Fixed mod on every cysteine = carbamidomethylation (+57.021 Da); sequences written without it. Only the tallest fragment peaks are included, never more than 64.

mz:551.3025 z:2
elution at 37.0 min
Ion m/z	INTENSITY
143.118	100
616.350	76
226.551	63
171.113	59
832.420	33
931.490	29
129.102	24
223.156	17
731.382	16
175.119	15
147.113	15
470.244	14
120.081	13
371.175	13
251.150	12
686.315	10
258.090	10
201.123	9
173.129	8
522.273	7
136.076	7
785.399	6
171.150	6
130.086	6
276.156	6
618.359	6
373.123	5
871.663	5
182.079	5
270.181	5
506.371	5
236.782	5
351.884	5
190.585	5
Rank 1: AVVTDPCLVK (confidence 99%)
Mods: only the fixed ones | Monoisotopic mass: 1100.5900 Da | Error: +0.4 ppm | Matched intensity: 67% | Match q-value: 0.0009 | Observed mass: 1100.590 Da | Stretches of unproven order: A1-V2, P6-V9
Explained peaks:
m/z 129.102: y1-H2O
m/z 130.086: y1-NH3
m/z 143.118: a2
m/z 147.113: y1
m/z 171.113: b2
m/z 173.129: int VT-CO
m/z 201.123: int VT
m/z 258.090: int PC
m/z 270.181: b3
m/z 371.175: int PCL
m/z 470.244: int PCLV
m/z 616.350: y5
m/z 731.382: y6
m/z 832.420: y7
m/z 931.490: y8

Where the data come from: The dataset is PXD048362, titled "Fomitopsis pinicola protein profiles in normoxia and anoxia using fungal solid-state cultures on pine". Biological source: Fomitopsis pinicola. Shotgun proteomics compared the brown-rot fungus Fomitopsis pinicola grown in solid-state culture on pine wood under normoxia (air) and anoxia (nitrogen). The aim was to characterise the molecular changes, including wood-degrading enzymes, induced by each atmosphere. The sample was digested using trypsin. Which instrument? Orbitrap Exploris 480.